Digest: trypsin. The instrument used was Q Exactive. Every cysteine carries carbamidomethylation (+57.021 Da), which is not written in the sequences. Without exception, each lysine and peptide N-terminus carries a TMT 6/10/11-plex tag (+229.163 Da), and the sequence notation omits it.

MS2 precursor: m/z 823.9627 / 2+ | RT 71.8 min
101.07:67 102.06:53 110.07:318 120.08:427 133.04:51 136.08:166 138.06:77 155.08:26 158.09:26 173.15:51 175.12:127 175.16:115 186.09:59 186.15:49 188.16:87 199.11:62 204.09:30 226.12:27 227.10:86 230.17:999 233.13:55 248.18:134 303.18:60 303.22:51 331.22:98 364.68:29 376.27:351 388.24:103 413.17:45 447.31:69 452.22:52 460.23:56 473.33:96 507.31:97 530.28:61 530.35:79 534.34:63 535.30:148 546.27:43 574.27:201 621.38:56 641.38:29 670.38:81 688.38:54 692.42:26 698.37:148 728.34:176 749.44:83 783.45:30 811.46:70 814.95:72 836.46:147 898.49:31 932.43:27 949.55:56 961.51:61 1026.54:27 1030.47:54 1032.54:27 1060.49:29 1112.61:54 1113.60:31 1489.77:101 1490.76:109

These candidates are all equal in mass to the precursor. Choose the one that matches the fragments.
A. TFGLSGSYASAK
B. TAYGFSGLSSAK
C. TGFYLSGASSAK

Option C: TGFYLSGASSAK. Match counts for b and y ions: 7 for A, 7 for B and 17 for C.

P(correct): 99%
Assigned peaks: 120.08 is imm. F, 136.08 is imm. Y, 230.17 is cleaved tag, 303.22 is a1, 331.22 is b1, 376.27 is y1, 388.24 is b2, 447.31 is y2, 507.31 is a3, 534.34 is y3, 535.30 is b3, 621.38 is y4, 670.38 is a4, 692.42 is y5, 698.37 is b4, 749.44 is y6, 811.46 is b5, 814.95 is precursor-H2O++, 836.46 is y7, 898.49 is b6, 949.55 is y8, 1026.54 is b8, 1112.61 is y9, 1113.60 is b9